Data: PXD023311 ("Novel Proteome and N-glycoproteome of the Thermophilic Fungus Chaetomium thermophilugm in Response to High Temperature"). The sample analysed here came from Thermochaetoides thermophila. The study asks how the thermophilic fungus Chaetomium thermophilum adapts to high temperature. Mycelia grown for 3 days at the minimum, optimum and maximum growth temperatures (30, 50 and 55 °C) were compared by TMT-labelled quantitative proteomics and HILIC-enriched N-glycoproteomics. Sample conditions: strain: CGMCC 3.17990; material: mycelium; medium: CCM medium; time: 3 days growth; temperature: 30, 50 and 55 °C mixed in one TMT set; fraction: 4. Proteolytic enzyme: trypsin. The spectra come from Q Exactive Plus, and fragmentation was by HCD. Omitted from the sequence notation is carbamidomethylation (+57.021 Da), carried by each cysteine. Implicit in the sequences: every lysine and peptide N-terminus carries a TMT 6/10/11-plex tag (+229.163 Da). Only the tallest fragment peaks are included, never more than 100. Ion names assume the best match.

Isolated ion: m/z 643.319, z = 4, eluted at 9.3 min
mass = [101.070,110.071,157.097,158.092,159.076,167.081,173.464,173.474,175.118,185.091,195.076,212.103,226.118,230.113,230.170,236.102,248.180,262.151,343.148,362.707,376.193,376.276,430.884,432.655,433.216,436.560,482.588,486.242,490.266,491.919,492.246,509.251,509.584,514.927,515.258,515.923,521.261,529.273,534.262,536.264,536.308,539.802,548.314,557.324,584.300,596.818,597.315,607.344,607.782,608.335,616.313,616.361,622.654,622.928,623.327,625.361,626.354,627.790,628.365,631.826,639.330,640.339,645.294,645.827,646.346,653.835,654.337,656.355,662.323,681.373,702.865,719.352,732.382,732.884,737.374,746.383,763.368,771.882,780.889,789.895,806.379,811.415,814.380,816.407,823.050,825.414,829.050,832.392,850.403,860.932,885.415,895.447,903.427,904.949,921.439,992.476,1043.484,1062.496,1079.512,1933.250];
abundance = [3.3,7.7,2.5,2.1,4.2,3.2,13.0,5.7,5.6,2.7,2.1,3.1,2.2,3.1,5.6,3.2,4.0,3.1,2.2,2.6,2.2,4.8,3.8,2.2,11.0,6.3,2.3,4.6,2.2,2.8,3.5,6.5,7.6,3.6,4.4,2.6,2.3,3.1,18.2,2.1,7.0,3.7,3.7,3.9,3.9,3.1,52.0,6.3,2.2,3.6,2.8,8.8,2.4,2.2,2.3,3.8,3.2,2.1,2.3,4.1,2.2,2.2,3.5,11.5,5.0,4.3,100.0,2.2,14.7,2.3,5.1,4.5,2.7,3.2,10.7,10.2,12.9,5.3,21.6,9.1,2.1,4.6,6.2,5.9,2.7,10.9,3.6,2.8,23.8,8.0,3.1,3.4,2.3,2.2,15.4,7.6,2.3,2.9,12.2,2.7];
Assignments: 175.118: y1 +R; 262.151: y2 +S; 376.193: y3 +N; 433.216: y4 +G; 534.262: y5 +T; 662.323: y6 +Q; 763.368: y7 +T; 850.403: y8 +S; 921.439: y9 +A; 992.476: y10 +A; 1079.512: y11 +S; 362.707: b4²⁺; 490.266: b7²⁺ +PAS; 539.802: b8²⁺ +V; 597.315: b9²⁺ +D; 654.337: b10²⁺ +N; 436.560: b10³⁺; 702.865: b11²⁺ +P; 746.383: b12²⁺ +S; 789.895: b13²⁺ +S; 825.414: b14²⁺ +A; 860.932: b15²⁺ +A; 158.092: y1-NH3; 645.294: y6-NH3; 832.392: y8-H2O; 903.427: y9-H2O; 645.827: b10-NH3²⁺; 737.374: b12-H2O²⁺; 780.889: b13-H2O²⁺; 816.407: b14-H2O²⁺; 895.447: b16-H2O²⁺; 157.097: int. PS-CO; 159.076: int. AS; 167.081: int. PS-H2O; 185.091: int. PS; 212.103: int. NP; 230.113: int. TQ; 101.070: Imm-Q; 110.071: Imm-H; 230.170: whole tag
Shortlist: {"SHNRPASVDNPSSAASTQTGNSR": "firm"}
Chemical formula: C99[13C]4H169N36[15N]O40
Protein: PhoD-like phosphatase domain-containing protein (CTHT_0060160, G0SEY7)
Measured neutral mass: 2569.247 Da
Stretches of unproven order: S1-R4, P5-S7